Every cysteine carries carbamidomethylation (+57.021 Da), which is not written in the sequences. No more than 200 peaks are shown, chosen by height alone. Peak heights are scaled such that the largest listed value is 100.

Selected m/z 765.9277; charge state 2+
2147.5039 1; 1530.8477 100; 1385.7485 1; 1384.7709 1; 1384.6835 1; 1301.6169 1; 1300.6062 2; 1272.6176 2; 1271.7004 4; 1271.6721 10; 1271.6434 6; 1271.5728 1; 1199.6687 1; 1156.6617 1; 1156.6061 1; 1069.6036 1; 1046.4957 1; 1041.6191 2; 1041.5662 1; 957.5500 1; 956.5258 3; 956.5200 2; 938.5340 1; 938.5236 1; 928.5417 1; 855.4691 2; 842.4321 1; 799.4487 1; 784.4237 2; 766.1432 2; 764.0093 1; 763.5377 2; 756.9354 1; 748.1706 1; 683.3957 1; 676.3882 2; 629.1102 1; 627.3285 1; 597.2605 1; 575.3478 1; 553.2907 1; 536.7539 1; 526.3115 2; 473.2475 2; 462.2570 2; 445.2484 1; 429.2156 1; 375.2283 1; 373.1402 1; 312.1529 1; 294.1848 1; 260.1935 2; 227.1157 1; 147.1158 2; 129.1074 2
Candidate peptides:
  SRTGAPLTATISDIK - 99%
PTMs: none
Formula: C65H115N19O23
Theoretical neutral mass: 1529.8413 Da
Precursor error: -0.3 ppm
Intensity explained: 70%
Backbone bonds with an ion: 8 of 14
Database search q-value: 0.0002
Residues the ladder does not order: S1-A5, P6-T8
Ion assignments:
- 147.1158: y1
- 227.1157: b2-NH3
- 260.1935: y2
- 375.2283: y3
- 462.2570: y4
- 473.2475: b5
- 575.3478: y5
- 627.3285: b13-H2O++
- 676.3882: y6
- 784.4237: b8
- 855.4691: b9
- 956.5200: b10
- 1069.6036: b11
- 1271.6721: b13
- 1530.8477: parent

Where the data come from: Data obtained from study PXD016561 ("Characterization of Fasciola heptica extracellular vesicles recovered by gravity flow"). The sample was obtained from Fasciola hepatica. The sample: material: extracellular vesicles from excretory-secretory products; time: adult stage, 5 h culture; extract: gravity flow dialysis isolation. Proteins were proteolysed with trypsin.